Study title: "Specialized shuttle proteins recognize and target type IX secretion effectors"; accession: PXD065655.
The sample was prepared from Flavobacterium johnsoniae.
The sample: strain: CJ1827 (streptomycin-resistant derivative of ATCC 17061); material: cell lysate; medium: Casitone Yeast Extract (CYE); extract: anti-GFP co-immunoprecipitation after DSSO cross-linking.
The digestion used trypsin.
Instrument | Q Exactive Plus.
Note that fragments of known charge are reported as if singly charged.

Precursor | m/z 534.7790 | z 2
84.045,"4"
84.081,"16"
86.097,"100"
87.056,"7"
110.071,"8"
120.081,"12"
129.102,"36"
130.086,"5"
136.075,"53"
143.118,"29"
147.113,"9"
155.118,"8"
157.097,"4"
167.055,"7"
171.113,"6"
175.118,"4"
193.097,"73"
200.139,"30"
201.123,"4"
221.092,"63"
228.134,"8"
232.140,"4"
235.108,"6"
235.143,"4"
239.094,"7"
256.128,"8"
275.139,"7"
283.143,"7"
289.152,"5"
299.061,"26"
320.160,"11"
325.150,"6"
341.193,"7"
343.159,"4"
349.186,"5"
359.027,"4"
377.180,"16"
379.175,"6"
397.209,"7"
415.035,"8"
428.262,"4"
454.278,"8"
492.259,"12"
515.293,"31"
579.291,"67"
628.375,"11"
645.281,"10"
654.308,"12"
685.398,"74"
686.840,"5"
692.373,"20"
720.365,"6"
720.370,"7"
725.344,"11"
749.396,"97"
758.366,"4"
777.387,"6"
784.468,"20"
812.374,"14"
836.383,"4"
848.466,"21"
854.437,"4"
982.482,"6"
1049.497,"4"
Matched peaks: 86.097 imm. L/I, 129.102 int VG-CO, 136.075 imm. Y, 143.118 int GI-CO, 157.097 int VG, 171.113 int GI, 175.118 y(1), 193.097 a(2), 201.123 int IS, 221.092 b(2), 232.140 y(2), 320.160 b(3), 349.186 a(4), 377.180 b(4), 379.175 y(3), 428.262 y(4)-CH4SO, 492.259 y(4), 515.293 y(5)-CH4SO, 579.291 y(5), 628.375 y(6)-CH4SO, 685.398 y(7)-CH4SO, 692.373 y(6), 749.396 y(7), 784.468 y(8)-CH4SO, 848.466 y(8)
Sequences that fit:
1. GYVGISIM(ox)GR | 0.50
2. GYVGISLM(ox)GR | 0.50
The I/L forms fit the peaks equally well.
Neutral mass: 1067.543 Da